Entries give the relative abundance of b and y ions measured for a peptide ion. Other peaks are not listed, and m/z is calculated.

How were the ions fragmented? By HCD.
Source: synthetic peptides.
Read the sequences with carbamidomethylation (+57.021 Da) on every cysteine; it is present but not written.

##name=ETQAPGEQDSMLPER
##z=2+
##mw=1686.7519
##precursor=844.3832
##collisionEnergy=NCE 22
359.156,15 = b(3)
401.214,51 = y(3)
430.193,34 = b(4)
514.298,10 = y(4)
629.790,61 = y(11)++
665.309,17 = y(12)++
729.338,12 = y(13)++
732.371,5 = y(6)
847.398,5 = y(7)
975.456,7 = y(8)
1161.521,5 = y(10)
1174.468,5 = b(11)
1258.573,100 = y(11)
1287.552,15 = b(12)
1329.610,15 = y(12)

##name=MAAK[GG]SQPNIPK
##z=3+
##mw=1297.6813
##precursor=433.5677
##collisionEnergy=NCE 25
147.113,13 = y(1)
203.085,19 = b(2)
244.166,53 = y(2)
258.634,4 = b(4)++
274.122,6 = b(3)
284.676,27 = y(5)++
302.150,4 = b(5)++
357.250,5 = y(3)
366.179,5 = b(6)++
471.293,9 = y(4)
513.291,12 = y(8)++
516.260,6 = b(4)
548.809,17 = y(9)++
568.345,100 = y(5)
584.328,50 = y(10)++
696.404,2 = y(6)
731.350,6 = b(6)
783.436,18 = y(7)

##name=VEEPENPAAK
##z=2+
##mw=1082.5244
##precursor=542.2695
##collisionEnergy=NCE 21
147.113,2 = y(1)
218.150,3 = y(2)
229.118,77 = b(2)
358.161,52 = b(3)
363.693,12 = y(7)++
386.240,10 = y(4)
428.214,19 = y(8)++
492.735,8 = y(9)++
500.283,4 = y(5)
629.325,2 = y(6)
698.299,2 = b(6)
726.378,100 = y(7)
855.421,61 = y(8)
937.426,1 = b(9)
984.463,5 = y(9)